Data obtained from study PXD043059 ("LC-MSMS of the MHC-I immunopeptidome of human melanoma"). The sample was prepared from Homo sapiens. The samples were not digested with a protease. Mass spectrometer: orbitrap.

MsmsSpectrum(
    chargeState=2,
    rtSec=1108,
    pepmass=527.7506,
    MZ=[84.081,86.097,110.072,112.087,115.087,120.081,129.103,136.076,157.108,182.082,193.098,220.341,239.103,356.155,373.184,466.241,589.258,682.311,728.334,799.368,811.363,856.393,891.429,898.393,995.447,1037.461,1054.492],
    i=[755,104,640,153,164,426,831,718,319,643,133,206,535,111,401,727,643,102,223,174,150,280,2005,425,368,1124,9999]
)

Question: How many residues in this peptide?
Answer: Residue count: 9.

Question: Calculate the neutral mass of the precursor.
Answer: Evaluating 2 × (m/z − 1.00728) gives 1053.487 Da.

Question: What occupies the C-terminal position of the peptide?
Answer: Y = tyrosine.

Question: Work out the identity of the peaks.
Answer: immonium R-NH3 (112.087), immonium Y (136.076), y1 (182.082), y2 (239.103), b3-NH3 (356.155), b3 (373.184), y4 (466.241), b5 (589.258), y6 (682.311), b6-NH3 (728.334), b7-NH3 (799.368), y7 (811.363), b8-NH3 (856.393), y8 (898.393), precursor (1054.492)

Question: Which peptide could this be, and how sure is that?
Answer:
1. RSETDRAGY (prob. 0.99)